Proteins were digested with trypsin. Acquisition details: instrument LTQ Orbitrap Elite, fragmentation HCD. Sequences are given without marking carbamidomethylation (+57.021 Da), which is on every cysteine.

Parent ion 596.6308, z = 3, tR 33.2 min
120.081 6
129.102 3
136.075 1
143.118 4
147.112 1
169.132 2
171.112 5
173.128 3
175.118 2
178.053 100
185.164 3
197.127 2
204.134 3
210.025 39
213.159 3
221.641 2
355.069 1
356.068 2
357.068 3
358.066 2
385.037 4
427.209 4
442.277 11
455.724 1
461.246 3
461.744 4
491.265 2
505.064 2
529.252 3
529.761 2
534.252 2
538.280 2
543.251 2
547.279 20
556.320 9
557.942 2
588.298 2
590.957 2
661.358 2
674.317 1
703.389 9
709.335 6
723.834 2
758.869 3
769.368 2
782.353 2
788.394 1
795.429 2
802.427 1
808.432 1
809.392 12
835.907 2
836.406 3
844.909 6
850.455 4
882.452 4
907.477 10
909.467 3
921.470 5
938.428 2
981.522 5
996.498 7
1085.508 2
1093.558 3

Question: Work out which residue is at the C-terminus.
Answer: Arginine, i.e. R.

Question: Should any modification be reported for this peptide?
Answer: Nope.

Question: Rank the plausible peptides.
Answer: DGSHKEQVGFFNPVAR (prob. 99%)

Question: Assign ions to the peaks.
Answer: {"175.118": "y1", "442.277": "y4", "221.641": "y4++", "556.320": "y5", "703.389": "y6", "850.455": "y7", "907.477": "y8", "808.432": "y14++", "782.353": "b7", "938.428": "b9", "1085.508": "b10", "543.251": "b10++", "534.252": "b10-H2O++", "590.957": "precursor-NH3+++", "120.081": "imm(F)"}

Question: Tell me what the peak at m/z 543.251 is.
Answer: mz=543.251; ion=b10++; description=the first 10 residues (DGSHKEQVGF), charge 2+

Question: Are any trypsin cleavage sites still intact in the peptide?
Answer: Uncut after K5; total 1.